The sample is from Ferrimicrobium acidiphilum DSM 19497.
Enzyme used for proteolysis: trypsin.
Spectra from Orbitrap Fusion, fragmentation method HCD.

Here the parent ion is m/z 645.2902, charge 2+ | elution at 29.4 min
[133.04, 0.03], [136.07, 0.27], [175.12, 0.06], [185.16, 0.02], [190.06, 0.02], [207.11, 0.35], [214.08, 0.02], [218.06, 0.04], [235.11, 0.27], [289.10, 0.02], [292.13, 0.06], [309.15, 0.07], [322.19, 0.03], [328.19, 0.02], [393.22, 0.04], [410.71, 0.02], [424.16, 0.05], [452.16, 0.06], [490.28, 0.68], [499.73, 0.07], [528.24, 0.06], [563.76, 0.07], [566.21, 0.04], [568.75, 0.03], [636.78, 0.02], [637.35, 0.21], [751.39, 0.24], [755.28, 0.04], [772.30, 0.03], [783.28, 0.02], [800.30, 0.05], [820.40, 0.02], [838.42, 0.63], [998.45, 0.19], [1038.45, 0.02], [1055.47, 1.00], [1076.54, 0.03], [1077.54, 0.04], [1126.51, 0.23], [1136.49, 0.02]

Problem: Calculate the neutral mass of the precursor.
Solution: From (m/z − 1.00728) × 2 we get 1288.566 Da.

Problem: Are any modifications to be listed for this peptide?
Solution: Modified: yes (carbamidomethylation on C4).

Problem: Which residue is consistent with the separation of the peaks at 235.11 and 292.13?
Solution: The match is glycine (G): gap 57.02, residue mass 57.02.

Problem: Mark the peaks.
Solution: 175.12 y(1)+ +R; 322.19 y(2)+ +F; 393.22 y(3)+ +A; 490.28 y(4)+ +P; 637.35 y(5)+ +F; 751.39 y(6)+ +N; 838.42 y(7)+ +S; 998.45 y(8)+ +C[Carbamidomethyl]; 499.73 y(8)++; 1055.47 y(9)+ +G; 528.24 y(9)++; 1126.51 y(10)+ +A; 563.76 y(10)++; 235.11 b(2)+ +YA; 292.13 b(3)+ +G; 452.16 b(4)+ +C[Carbamidomethyl]; 800.30 b(7)+ +SNF; 820.40 y(7)-H2O+; 410.71 y(7)-H2O++; 1038.45 y(9)-NH3+; 783.28 b(7)-NH3+; 207.11 a(2)+; 424.16 a(4)+; 772.30 a(7)+; 636.78 prec-NH3++; 190.06 internal GC[Carbamidomethyl]-CO; 218.06 internal GC[Carbamidomethyl]; 289.10 internal AGC[Carbamidomethyl]; 133.04 immonium C(cam); 136.07 immonium Y

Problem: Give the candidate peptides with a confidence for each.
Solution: YAGC[Carbamidomethyl]SNFPAFR
Match probability: 99%

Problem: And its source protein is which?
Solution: L-glyceraldehyde 3-phosphate reductase (gpr3, A0A0D8FSN1), residues 154 to 164.

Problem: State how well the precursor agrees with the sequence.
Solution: The calculated m/z comes out at 645.2902, for an error of 0.0 ppm.